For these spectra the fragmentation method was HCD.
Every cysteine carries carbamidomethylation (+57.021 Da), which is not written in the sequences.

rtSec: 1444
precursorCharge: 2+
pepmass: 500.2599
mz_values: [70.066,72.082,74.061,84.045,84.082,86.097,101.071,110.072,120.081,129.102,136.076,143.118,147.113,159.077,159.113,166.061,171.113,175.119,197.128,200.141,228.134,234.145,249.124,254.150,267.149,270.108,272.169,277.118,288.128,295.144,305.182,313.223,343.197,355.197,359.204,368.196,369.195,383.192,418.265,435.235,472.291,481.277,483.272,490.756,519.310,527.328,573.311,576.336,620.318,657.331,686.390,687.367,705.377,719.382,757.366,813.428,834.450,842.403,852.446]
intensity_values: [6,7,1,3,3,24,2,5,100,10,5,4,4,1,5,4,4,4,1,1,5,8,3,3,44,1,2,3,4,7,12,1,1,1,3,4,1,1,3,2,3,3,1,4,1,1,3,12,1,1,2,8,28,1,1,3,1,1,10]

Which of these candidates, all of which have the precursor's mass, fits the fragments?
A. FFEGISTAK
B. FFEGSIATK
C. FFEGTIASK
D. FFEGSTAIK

Final answer: C, FFEGTIASK.

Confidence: 0.99
Fragment annotation:
immonium T	74.06
immonium E-H2O	84.05
immonium K-NH3	84.08
immonium L/I	86.10
immonium F	120.08
y1-H2O	129.10
y1	147.11
internal-GT	159.08
y2	234.15
internal-FE-CO	249.12
a2	267.15
internal-FE	277.12
b2	295.14
y3	305.18
internal-GTIA	343.20
y4	418.27
y5	519.31
y6	576.34
y7-H2O	687.37
y7	705.38
y8	852.45